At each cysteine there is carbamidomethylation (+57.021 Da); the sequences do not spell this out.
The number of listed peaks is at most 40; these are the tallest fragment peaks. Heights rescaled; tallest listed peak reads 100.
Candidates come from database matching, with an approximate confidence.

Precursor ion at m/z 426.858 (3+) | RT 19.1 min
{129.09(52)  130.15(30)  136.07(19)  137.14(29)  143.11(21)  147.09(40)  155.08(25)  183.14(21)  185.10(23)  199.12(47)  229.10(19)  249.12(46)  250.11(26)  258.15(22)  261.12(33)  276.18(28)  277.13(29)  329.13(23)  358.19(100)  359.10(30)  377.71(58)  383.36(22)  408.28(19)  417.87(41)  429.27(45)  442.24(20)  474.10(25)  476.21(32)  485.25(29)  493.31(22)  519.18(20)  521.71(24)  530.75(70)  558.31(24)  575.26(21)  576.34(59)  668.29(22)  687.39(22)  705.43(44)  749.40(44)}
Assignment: QQEEEAAAQM[+15.9949]K (confidence 90%)
PTMs: oxidation on M10
Chemical formula: C50H83N15O22S
Theoretical neutral mass: 1277.5558 Da
Intensity explained: 25%
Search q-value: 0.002
Protein match: Regulator of nonsense transcripts 2 (UPF2, Q9HAU5)
Residues: 112-122
Neutral mass: 1277.552 Da
Residues whose order the peaks leave open: Q1-A8, Q9-M10
Fragment assignments:
| m/z | ion |
|---|---|
| 147.09 | y1 |
| 429.27 | b8^2 |
| 276.18 | y2-18 |
| 277.13 | y2-17 |
| 229.10 | a2 |
| 129.09 | y1-18 or b2^2 |
| 358.19 | a3 or b6^2 |
| 493.31 | y4 or b9^2 |

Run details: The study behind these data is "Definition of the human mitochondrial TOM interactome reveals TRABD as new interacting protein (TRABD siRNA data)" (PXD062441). Biological source: Homo sapiens. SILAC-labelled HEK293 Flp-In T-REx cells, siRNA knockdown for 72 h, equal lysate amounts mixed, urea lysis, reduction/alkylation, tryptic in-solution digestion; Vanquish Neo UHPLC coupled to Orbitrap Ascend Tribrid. Sample conditions: strain: HEK293 Flp-In T-REx; material: whole cell lysate; medium: SILAC DMEM high glucose with 10% dialyzed FBS; time: 72 h after siRNA transfection; silac mix: TRABD siRNA versus non-targeting siRNA. Digestion was done with trypsin. Instrument: Orbitrap Ascend, HCD. Expect fragment mass errors of up to 0.5 m/z.